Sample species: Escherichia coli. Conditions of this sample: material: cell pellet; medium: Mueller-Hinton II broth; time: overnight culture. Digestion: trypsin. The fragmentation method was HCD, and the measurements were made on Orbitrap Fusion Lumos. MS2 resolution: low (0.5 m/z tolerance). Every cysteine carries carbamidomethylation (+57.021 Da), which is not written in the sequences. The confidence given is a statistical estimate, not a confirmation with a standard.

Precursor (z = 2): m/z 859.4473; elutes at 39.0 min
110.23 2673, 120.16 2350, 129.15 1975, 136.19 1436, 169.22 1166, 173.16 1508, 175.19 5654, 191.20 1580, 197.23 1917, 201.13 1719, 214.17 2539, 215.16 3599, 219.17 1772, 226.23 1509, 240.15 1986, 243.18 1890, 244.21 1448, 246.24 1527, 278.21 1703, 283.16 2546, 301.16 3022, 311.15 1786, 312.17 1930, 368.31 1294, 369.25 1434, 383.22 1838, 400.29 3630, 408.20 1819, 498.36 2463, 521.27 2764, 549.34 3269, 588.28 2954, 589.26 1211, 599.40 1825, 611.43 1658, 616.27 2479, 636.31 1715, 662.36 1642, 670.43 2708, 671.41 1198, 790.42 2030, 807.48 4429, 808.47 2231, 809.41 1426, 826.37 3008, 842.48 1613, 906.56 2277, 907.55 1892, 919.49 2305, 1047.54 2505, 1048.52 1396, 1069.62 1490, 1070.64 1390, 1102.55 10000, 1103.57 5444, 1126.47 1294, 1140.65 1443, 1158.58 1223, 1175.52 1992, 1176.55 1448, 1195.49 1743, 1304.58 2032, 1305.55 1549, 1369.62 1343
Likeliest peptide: VNSLEQQEQLGFVAR - 99%
Modifications: none
Formula: C74H120N22O25
Mass error: +0.3 ppm
Share of listed intensity explained: 29%
Bond coverage: 11 of 14
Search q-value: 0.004
Protein match: DNA ligase (ligA, Q8XBL5)
Measured neutral mass: 1716.880 Da
Order taken from the database: V1-N2, G11-V13
Peak annotations:
- immonium F, 120.16
- y_1, 175.19
- b_2, 214.17
- y_2, 246.24
- b_3-H2O, 283.16
- b_3, 301.16
- y_5, 549.34
- y_10 2+, 588.28
- y_6, 662.36
- y_7, 790.42
- y_8, 919.49
- y_9, 1047.54
- y_9 13C, 1048.52
- y_10-NH3, 1158.58
- y_10, 1175.52
- y_10 13C, 1176.55
- y_11, 1304.58
- y_11 13C, 1305.55